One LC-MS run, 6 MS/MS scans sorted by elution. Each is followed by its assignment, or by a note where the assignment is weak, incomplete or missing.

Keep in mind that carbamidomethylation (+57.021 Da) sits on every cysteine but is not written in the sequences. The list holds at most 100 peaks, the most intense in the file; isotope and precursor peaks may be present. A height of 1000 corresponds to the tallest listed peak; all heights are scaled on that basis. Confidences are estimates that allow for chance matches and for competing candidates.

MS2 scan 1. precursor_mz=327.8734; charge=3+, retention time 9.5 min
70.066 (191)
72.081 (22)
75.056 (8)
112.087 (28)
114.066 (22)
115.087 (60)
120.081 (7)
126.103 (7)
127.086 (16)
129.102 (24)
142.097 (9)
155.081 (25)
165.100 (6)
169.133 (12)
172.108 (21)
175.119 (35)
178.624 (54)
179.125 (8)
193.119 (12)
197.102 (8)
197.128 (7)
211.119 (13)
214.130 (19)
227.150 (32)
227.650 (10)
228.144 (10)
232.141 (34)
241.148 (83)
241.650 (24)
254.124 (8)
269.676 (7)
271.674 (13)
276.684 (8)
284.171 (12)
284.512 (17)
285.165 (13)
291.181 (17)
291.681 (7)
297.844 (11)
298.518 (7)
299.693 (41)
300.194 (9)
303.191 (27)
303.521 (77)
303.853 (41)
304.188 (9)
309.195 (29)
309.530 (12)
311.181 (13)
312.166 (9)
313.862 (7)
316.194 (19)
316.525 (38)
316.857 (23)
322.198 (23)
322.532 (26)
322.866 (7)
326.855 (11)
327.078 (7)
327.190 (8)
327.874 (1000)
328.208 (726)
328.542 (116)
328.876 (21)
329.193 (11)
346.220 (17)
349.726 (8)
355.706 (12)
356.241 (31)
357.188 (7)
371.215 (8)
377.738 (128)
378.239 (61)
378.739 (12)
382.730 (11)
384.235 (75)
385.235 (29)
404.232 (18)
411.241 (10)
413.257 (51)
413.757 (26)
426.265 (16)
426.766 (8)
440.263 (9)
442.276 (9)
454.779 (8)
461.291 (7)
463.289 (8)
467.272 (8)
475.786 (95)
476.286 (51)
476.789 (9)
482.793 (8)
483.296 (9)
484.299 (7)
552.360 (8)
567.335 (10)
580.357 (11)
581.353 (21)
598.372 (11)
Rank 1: no peptide assigned
Precursor neutral mass: 980.598 Da

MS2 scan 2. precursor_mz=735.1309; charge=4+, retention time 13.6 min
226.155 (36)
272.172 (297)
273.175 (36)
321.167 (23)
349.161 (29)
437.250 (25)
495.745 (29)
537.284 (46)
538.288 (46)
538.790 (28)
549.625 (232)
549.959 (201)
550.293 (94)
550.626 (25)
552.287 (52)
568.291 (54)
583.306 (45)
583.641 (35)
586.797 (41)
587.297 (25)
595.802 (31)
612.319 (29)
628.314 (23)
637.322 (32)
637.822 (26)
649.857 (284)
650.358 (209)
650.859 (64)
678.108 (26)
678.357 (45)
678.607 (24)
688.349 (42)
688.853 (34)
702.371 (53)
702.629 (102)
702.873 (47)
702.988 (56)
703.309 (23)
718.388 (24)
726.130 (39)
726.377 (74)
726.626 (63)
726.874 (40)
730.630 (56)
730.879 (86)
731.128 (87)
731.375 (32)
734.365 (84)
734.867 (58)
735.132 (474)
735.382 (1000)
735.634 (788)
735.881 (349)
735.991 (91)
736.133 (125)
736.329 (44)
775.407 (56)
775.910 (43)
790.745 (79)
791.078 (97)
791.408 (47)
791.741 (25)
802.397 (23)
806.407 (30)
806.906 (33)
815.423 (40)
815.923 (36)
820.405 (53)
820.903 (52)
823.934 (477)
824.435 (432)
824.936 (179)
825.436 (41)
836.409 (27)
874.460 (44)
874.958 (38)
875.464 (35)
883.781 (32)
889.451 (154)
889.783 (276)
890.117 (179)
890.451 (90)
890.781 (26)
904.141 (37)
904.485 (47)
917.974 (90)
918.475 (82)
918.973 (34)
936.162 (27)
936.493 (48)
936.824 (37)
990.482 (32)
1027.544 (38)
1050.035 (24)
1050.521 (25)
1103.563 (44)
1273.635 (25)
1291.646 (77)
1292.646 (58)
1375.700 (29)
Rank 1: MPGGPKPGGGPGLSTPGGHPKPPHR[+14.0157]GGGEPR
Probability: 95%
Precursor neutral mass: 2936.494 Da
Peaks accounted for:
y2 272.172
y10++ 537.284
y12++ 649.857
y13++ 718.388
y15++ 775.407
y16++ 823.934
y16+++ 549.625
y17++ 874.460
y17+++ 583.306
y18++ 917.974
y18+++ 612.319
y25+++ 790.745
y29++++ 678.108
y30+++ 936.162
y30++++ 702.371
b6 568.291
b10 836.409
b12 990.482
b12++ 495.745
b13 1103.563
b13++ 552.287
b14++ 595.802
b15 1291.646
b19++ 820.405
b29+++ 889.451
y16-NH3++ 815.423
b14-H2O++ 586.797
b15-H2O 1273.635
b15-H2O++ 637.322
precursor-H2O++++ 730.630
precursor-NH3++++ 730.879
precursor++++ 735.132
PK internal 226.155
PGGH internal 349.161
PGGPK internal 437.250
y2 13C 273.175
y16+++ 13C 549.959
y16+++ 13C2 550.293
y16+++ 13C3 550.626
y17+++ 13C 583.641
b14-H2O++ 13C 587.297
b15-H2O++ 13C 637.822
y12++ 13C 650.358
y12++ 13C2 650.859
y29++++ 13C 678.357
y29++++ 13C2 678.607
y30++++ 13C 702.629
y30++++ 13C2 702.873
precursor-NH3++++ 13C 731.128
precursor-NH3++++ 13C2 731.375
precursor++++ 13C 735.382
precursor++++ 13C2 735.634
precursor++++ 13C3 735.881
y15++ 13C 775.910
y25+++ 13C 791.078
y25+++ 13C2 791.408
y25+++ 13C3 791.741
y16-NH3++ 13C 815.923
b19++ 13C 820.903
y16++ 13C 824.435
y16++ 13C2 824.936
y16++ 13C3 825.436
y17++ 13C 874.958
y17++ 13C2 875.464
b29+++ 13C 889.783
b29+++ 13C2 890.117
b29+++ 13C3 890.451
y18++ 13C 918.475
y18++ 13C2 918.973
y30+++ 13C 936.493
y30+++ 13C2 936.824
b15 13C 1292.646

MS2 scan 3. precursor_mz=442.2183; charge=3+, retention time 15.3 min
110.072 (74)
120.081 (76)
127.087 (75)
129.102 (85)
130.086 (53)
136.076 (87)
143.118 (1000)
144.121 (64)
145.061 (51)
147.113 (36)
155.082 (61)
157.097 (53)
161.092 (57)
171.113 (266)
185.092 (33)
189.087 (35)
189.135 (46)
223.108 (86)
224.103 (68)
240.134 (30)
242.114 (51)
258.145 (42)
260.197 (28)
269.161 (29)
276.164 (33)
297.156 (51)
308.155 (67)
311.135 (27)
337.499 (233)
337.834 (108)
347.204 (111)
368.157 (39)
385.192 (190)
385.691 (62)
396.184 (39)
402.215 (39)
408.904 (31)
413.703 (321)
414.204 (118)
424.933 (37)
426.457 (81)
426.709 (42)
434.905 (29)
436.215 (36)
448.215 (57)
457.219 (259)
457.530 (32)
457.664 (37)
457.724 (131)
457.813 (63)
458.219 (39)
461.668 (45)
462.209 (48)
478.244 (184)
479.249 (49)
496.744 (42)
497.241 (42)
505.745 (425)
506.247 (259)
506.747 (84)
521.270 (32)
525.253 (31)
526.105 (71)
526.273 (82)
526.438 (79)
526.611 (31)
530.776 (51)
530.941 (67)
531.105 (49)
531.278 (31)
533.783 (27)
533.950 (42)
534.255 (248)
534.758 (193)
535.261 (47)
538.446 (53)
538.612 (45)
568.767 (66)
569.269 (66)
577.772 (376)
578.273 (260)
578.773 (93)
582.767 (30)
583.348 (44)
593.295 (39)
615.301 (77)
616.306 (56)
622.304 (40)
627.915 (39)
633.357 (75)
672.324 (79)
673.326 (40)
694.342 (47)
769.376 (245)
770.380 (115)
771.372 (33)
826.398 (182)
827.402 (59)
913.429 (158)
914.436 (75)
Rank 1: GLSGPSGPGHMASR[+14.0157]
Probability: 99%
Precursor neutral mass: 1323.633 Da
Peaks accounted for:
y1 189.135
y2 276.164
y3 347.204
y4 478.244
y5 615.301
y5++ 308.155
y6 672.324
y7 769.376
y7++ 385.192
y8 826.398
y8++ 413.703
y9 913.429
y9++ 457.219
y10++ 505.745
y11++ 534.255
y12++ 577.772
b2 171.113
b3 258.145
y9-H2O++ 448.215
y10-H2O++ 496.744
b3-H2O 240.134
b4-H2O 297.156
a2 143.118
precursor-H2O+++ 436.215
GP-CO internal 127.087
SG internal 145.061
GP internal 155.082
PS-CO internal 157.097
PS internal 185.092
SGP-H2O internal 224.103
SGP internal 242.114
imm H 110.072
a2 13C 144.121
y7++ 13C 385.691
y8++ 13C 414.204
y9++ 13C 457.724
y4 13C 479.249
y10-H2O++ 13C 497.241
y10++ 13C 506.247
y10++ 13C2 506.747
y11++ 13C 534.758
y11++ 13C2 535.261
y12++ 13C 578.273
y12++ 13C2 578.773
y5 13C 616.306
y6 13C 673.326
y7 13C 770.380
y8 13C 827.402
y9 13C 914.436

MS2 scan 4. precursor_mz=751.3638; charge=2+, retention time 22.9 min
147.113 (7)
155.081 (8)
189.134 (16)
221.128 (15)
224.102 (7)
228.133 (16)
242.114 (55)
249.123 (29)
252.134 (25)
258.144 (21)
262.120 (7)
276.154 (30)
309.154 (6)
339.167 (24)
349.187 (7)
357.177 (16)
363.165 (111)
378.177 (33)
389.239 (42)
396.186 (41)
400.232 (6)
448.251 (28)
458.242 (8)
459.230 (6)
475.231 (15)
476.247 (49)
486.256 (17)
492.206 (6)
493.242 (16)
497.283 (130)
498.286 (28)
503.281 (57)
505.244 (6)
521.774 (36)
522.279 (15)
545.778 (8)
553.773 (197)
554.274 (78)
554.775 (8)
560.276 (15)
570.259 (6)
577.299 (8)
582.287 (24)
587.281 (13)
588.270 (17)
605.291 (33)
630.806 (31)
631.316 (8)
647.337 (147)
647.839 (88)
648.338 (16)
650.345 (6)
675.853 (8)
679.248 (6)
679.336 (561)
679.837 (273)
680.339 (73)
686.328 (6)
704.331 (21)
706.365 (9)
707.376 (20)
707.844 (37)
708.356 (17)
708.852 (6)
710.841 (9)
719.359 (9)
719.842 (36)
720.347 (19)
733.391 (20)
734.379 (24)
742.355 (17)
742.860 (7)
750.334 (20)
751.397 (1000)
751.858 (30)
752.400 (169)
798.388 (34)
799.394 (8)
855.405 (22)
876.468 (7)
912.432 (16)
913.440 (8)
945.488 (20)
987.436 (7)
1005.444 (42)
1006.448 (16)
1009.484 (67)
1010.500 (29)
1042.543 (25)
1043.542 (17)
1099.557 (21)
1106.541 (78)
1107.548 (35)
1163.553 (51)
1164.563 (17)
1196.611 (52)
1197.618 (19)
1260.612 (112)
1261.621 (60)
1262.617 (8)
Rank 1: SGPPGPPGGPGM[+15.9949]PPGGR[+14.0157]
Probability: 99%
Precursor neutral mass: 1500.713 Da
Peaks accounted for:
y1 189.134
y4 400.232
y5 497.283
y8 798.388
y9 855.405
y10 912.432
y11 1009.484
y11++ 505.244
y12 1106.541
y12++ 553.773
y13 1163.553
y13++ 582.287
y14 1260.612
y14++ 630.806
y15++ 679.336
y16++ 707.844
b3 242.114
b4 339.167
b5 396.186
b6 493.242
b9 704.331
b12 1005.444
y11-CH4SO 945.488
y12-CH4SO 1042.543
y12-CH4SO++ 521.774
y13-CH4SO 1099.557
y14-CH4SO 1196.611
y15-CH4SO++ 647.337
b3-H2O 224.102
b5-H2O 378.177
b6-H2O 475.231
b9-H2O 686.328
b12-H2O 987.436
precursor-CH4SO++ 719.359
precursor-H2O++ 742.355
GP internal 155.081
GPP internal 252.134
GPPG internal 309.154
PPGP internal 349.187
y5 13C 498.286
y12-CH4SO++ 13C 522.279
y12++ 13C 554.274
y12++ 13C2 554.775
y15-CH4SO++ 13C 647.839
y15-CH4SO++ 13C2 648.338
y15++ 13C 679.837
y15++ 13C2 680.339
precursor-H2O++ 13C 742.860
y8 13C 799.394
y10 13C 913.440
b12 13C 1006.448
y12-CH4SO 13C 1043.542
y12 13C 1107.548
y13 13C 1164.563
y14-CH4SO 13C 1197.618
y14 13C 1261.621
y14 13C2 1262.617

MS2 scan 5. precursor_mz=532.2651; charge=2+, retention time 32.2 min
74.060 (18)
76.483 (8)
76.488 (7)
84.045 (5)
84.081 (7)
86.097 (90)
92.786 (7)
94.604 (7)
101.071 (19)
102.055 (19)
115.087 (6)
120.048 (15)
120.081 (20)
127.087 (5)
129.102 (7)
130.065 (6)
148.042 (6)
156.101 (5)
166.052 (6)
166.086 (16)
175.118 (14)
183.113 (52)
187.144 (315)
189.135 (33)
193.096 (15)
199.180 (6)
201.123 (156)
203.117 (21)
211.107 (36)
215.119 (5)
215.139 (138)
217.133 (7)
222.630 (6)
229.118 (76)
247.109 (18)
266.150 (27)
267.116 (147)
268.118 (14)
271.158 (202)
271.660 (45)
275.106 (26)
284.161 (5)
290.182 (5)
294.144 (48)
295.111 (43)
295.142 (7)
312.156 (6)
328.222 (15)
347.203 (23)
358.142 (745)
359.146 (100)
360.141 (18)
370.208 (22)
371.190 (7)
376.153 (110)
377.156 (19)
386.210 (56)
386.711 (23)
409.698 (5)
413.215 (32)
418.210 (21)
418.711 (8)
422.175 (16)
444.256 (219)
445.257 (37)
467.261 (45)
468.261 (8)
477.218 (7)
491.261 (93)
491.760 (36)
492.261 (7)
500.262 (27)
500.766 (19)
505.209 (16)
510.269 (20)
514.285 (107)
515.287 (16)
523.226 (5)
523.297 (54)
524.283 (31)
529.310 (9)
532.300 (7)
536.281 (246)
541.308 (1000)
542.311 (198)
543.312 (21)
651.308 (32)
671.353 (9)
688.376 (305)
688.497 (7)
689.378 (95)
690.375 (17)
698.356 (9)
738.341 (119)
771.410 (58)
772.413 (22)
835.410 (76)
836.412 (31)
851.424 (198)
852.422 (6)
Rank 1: EVM[+15.9949]FPPGTR[+14.0157]
Probability: 99%
Precursor neutral mass: 1062.516 Da
Peaks accounted for:
y1 189.135
y2 290.182
y3 347.203
y4 444.256
y4++ 222.630
y5 541.308
y5++ 271.158
y6 688.376
y7 835.410
y7++ 418.210
b2 229.118
b3 376.153
b4 523.226
y5-H2O 523.297
y5-NH3 524.283
y6-NH3 671.353
y7-CH4SO 771.410
y7-CH4SO++ 386.210
y7-NH3++ 409.698
b2-H2O 211.107
b3-CH4SO 312.156
b3-H2O 358.142
b4-H2O 505.209
a1 102.055
a2 201.123
VM[+15.9949] internal 247.109
M[+15.9949]F-CO internal 267.116
M[+15.9949]F internal 295.111
imm T 74.060
imm E-H2O 84.045
imm F 120.081
M[+15.9949]F-CO internal 13C 268.118
y5++ 13C 271.660
b3-H2O 13C 359.146
b3 13C 377.156
y7-CH4SO++ 13C 386.711
y7++ 13C 418.711
y4 13C 445.257
y5 13C 542.311
y5 13C2 543.312
y6 13C 689.378
y6 13C2 690.375
y7-CH4SO 13C 772.413
y7 13C 836.412

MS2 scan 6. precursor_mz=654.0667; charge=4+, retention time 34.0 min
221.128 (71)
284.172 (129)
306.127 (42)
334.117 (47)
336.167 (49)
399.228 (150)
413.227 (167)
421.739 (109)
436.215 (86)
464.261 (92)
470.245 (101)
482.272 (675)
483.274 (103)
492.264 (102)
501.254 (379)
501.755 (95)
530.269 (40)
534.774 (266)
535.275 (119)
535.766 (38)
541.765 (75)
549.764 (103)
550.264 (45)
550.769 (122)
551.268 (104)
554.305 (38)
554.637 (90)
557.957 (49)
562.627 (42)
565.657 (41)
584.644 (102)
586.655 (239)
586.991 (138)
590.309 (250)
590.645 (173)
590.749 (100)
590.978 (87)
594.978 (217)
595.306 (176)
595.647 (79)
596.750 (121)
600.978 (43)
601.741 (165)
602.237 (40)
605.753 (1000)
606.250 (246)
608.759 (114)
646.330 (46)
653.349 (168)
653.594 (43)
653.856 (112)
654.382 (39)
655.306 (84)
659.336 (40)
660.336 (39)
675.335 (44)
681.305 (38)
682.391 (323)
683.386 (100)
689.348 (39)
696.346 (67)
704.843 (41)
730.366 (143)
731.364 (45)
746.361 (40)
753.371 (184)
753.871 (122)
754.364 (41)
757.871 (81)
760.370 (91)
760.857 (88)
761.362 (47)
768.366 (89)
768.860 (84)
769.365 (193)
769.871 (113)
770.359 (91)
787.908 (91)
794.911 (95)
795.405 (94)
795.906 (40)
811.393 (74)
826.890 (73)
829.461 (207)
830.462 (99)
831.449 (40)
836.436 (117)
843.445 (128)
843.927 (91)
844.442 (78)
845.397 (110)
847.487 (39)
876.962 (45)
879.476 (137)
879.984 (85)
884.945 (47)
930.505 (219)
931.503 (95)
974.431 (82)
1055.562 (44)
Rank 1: no reliable match
Precursor neutral mass: 2612.238 Da

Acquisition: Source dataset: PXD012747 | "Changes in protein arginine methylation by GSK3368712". Sample source (organism): Homo sapiens. The digest was prepared with trypsin. Method used for fragmentation: HCD.